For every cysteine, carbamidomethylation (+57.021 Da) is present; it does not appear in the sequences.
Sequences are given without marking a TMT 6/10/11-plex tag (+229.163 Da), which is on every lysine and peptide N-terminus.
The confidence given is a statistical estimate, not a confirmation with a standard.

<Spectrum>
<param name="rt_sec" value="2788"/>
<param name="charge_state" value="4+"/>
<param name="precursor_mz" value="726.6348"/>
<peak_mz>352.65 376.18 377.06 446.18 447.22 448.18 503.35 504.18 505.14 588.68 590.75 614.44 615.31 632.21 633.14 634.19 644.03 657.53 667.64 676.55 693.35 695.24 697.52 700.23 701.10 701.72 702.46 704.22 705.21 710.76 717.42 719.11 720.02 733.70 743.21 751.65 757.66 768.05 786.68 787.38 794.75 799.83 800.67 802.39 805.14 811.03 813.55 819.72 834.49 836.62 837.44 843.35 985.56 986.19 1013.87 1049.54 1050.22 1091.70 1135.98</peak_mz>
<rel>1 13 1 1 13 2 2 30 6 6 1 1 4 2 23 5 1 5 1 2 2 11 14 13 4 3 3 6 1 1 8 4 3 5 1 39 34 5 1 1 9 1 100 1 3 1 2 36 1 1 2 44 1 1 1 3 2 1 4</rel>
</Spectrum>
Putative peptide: S(+79.97)KKESGEGAEAEGATAEGAK (prob. 0.50) / SKKES(+79.97)GEGAEAEGATAEGAK (prob. 0.40) / SKKESGEGAEAEGAT(+79.97)AEGAK (prob. 0.05)
Positional isomers that this scan does not fully resolve.
Observed mass: 2902.510 Da
Ions assigned under the best match: 376.18 is y1; 447.22 is y2; 504.18 is y3; 633.14 is y4; 704.22 is y5; 717.42 is y18 3+; 700.23 is b14 3+; 1135.98 is b16 2+; 800.67 is b17 3+; 819.72 is b18 3+; 843.35 is b19 3+; 794.75 is b17-H2O 3+; 757.66 is b16 3+ or b7 2+; 377.06 is y1 13C; 448.18 is y2 13C; 505.14 is y3 13C; 634.19 is y4 13C; 705.21 is y5 13C

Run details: The biological source of the sample is Mus musculus. The digest was prepared with trypsin. The fragmentation method was CID. MS2 resolution: low (0.5 m/z tolerance).